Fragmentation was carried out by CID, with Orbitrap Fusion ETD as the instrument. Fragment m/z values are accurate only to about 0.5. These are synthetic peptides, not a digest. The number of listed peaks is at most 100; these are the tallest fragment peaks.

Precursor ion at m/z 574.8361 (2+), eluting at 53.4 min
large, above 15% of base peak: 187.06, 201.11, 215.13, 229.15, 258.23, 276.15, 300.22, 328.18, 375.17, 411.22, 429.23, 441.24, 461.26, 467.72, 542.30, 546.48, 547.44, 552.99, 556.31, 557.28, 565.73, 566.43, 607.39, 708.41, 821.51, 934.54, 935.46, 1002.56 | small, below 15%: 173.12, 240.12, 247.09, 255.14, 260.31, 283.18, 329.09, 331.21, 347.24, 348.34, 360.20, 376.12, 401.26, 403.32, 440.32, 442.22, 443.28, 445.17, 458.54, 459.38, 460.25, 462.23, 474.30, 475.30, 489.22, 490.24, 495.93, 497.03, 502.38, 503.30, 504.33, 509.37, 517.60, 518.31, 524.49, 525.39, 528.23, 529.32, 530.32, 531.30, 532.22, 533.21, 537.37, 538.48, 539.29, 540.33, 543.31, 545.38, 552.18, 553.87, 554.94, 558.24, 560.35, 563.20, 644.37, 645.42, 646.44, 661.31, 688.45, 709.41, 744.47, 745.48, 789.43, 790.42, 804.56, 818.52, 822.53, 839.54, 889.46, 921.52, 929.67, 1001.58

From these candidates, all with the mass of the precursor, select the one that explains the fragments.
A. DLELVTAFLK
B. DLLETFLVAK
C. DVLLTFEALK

C, which is DVLLTFEALK.

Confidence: confident
Fragment ions:
260.31 y(2)
331.21 y(3)
460.25 y(4)
607.39 y(5)
708.41 y(6)
821.51 y(7)
411.22 y(7)²⁺
934.54 y(8)
215.13 b(2)
328.18 b(3)
441.24 b(4)
542.30 b(5)
818.52 b(7)
889.46 b(8)
1002.56 b(9)
804.56 y(7)-NH3
187.06 a(2)
300.22 a(3)
565.73 parent-H2O²⁺
543.31 b(5) isotope
709.41 y(6) isotope
822.53 y(7) isotope
935.46 y(8) isotope